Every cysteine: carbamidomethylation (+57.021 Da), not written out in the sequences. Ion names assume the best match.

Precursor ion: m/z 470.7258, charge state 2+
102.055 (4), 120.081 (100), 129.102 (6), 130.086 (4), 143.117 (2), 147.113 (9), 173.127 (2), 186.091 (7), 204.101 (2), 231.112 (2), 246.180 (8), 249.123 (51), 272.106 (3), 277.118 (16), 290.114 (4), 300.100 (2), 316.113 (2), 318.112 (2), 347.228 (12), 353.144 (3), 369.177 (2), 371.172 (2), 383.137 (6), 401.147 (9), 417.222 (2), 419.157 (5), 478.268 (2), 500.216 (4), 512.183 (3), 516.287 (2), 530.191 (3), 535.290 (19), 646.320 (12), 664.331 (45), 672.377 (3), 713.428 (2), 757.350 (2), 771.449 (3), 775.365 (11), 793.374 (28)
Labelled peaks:
- imm. E, 102.055
- imm. F, 120.081
- y1-H2O, 129.102
- y1-NH3, 130.086
- y1, 147.113
- y2, 246.180
- a2, 249.123
- internal-GMT-H2O, 272.106
- b2, 277.118
- internal-GMT, 290.114
- internal-EGM-H2O, 300.100
- internal-EEG, 316.113
- internal-EGM, 318.112
- y3, 347.228
- internal-EGMT, 419.157
- y4, 478.268
- y5, 535.290
- y6-H2O, 646.320
- y6, 664.331
- y7-H2O, 775.365
- y7, 793.374
What it could be:
  FEEGMTVK	firm
Modifications: none
Elemental formula: C41H65N9O14S
Precursor error: -0.1 ppm
Bond coverage: 7 of 7
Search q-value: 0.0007

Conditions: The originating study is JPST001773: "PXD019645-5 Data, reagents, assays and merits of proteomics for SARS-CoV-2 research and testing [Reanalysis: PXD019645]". The protein sample was treated with trypsin for digestion. The data come from Orbitrap Fusion Lumos.